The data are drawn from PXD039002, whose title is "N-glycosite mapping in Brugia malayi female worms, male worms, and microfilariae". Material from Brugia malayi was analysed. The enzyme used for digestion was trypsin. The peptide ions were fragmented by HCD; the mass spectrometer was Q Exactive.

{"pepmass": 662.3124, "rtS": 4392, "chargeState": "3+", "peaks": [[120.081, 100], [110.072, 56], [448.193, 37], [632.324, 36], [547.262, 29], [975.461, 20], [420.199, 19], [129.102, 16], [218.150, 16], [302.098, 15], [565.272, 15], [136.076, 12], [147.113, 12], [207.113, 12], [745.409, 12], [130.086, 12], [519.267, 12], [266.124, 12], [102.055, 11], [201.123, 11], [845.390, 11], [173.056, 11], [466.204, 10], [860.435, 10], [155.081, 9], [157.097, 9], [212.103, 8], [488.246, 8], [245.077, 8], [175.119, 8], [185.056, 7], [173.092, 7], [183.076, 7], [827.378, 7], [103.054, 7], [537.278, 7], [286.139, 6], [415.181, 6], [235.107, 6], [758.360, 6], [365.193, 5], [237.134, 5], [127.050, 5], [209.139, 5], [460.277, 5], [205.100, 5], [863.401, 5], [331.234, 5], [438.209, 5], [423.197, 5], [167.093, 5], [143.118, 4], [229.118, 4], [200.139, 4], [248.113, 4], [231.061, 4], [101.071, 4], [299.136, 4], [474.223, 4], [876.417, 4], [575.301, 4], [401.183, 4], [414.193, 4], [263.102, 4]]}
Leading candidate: EAGAHVPNSFDDLGDEIAK
Match confidence: 99%
Mods: none
Theoretical neutral mass: 1983.9174 Da
Error: -1.0 ppm
Precursor neutral mass: 1983.915 Da
Stretches of unproven order: E1-H5, P7-S9
Annotated peaks:
a1+ 102.055
imm. H 110.072
imm. F 120.081
y1-H2O+ 129.102
y1-NH3+ 130.086
y1+ 147.113
internal GD 173.056
a2+ 173.092
b2-H2O+ 183.076
y2-H2O+ 200.139
y2-NH3+ 201.123
internal SF-CO 207.113
internal HV-CO 209.139
internal PN 212.103
y2+ 218.150
internal DL 229.118
internal DD 231.061
internal SF 235.107
internal HV 237.134
internal DE 245.077
internal FD 263.102
internal GAH 266.124
internal DLG 286.139
internal PNS 299.136
internal GDE 302.098
y3+ 331.234
internal GAHV 365.193
internal LGDE 415.181
b9-H2O++ 423.197
a5+ 438.209
b5-H2O+ 448.193
y4+ 460.277
b5+ 466.204
a6+ 537.278
b6-H2O+ 547.262
b6+ 565.272
y5+ 575.301
y6+ 632.324
y7+ 745.409
b8-H2O+ 758.360
b9-H2O+ 845.390
y8+ 860.435
b9+ 863.401
y9+ 975.461